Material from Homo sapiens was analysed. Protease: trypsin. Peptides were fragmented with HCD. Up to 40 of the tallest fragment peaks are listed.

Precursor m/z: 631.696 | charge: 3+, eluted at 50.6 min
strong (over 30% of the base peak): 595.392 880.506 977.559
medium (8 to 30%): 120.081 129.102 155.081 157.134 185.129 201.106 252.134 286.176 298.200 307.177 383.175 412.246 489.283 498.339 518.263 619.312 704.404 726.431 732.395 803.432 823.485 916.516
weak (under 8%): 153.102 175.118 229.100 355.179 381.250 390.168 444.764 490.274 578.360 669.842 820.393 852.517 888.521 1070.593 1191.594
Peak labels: [(175.118, "y1"), (498.339, "y4"), (595.392, "y5"), (298.200, "y5^2"), (726.431, "y6"), (823.485, "y7"), (412.246, "y7^2"), (880.506, "y8"), (977.559, "y9"), (489.283, "y9^2"), (185.129, "b2"), (286.176, "b3"), (803.432, "b7"), (916.516, "b8"), (1070.593, "b10"), (578.360, "y5-NH3"), (381.250, "b4-H2O"), (852.517, "b8-CH4SO"), (157.134, "a2"), (888.521, "a8"), (155.081, "int PG"), (201.106, "int PM-CO"), (229.100, "int PM"), (252.134, "int PGP"), (383.175, "int PGPM"), (390.168, "int M(ox)EI"), (518.263, "int LKM(ox)E")]
Matches:
1. AITLKM(ox)EIPGPMPPLIR 0.99
Monoisotopic mass: 1892.0627 Da; Bond coverage: 10 of 16; Protein match: Retinoic acid receptor gamma (RARG, P13631); Protein positions: 397-413; Protein's organism: Homo sapiens; Residues whose order the peaks leave open: A1-I2, L4-E7, P14-I16